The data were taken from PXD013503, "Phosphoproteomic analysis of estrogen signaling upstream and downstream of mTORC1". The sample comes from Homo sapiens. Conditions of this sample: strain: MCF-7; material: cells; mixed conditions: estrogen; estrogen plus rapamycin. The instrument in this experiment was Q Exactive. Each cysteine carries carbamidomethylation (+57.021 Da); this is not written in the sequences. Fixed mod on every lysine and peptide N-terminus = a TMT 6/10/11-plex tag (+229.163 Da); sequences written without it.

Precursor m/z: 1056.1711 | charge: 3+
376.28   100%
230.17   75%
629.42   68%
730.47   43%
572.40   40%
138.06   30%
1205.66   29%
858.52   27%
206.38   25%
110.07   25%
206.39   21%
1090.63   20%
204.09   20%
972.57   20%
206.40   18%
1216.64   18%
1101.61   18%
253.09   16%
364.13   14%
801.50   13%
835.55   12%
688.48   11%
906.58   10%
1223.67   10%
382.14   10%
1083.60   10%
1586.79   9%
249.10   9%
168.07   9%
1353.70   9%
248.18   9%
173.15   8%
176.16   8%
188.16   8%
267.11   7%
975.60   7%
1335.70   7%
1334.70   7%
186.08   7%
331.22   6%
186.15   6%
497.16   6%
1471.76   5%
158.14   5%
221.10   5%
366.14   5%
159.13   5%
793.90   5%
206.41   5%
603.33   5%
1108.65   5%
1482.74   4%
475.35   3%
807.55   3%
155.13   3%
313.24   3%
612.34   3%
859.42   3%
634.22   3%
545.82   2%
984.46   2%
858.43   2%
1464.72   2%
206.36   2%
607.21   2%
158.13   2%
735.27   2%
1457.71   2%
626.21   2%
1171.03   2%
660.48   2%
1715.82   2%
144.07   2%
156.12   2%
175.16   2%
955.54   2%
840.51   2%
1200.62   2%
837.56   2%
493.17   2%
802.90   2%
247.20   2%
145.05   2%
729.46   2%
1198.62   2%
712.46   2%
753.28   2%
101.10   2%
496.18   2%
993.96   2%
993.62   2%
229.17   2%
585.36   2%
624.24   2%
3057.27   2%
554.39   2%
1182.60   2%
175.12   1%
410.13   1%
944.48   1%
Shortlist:
1) TKFAS(ph)DDEHDEHDENGATGPVK, 0.99
Elemental formula: C123[13C]12H208N32[15N]3O50P; Error: +1.7 ppm; Share of listed intensity explained: 71%; Backbone bonds with an ion: 16 of 21; Protein: Lupus La protein (SSB, P05455); Organism: Homo sapiens; Observed mass: 3165.491 Da; Stretches of unproven order: S5-D10
Marked peaks:
110.07 imm(H)
230.17 intact tag
249.10 internal-EH-18
253.09 internal-HD
267.11 internal-EH
331.22 b1
364.13 internal-DEH-18
376.28 y1
382.14 internal-DEH
475.35 y2
496.18 internal-HDEN
497.16 internal-DDEH
545.82 b6-98^2+
554.39 y3-18
572.40 y3
603.33 b7-98^2+
629.42 y4
660.48 a2
688.48 b2
712.46 y5-18
730.47 y5
793.90 b10-98^2+
801.50 y6
807.55 a3
835.55 b3
858.52 y7
906.58 b4
955.54 y8-17
972.57 y8
975.60 b5-98
984.46 b13-98^2+
1083.60 y9-18
1090.63 b6-98
1101.61 y9
1198.62 y10-18
1205.66 b7-98
1216.64 y10
1334.70 b8-98
1335.70 b8-98 isotope
1353.70 y11
1464.72 y12-18
1471.76 b9-98
1482.74 y12
1586.79 b10-98
1715.82 b11-98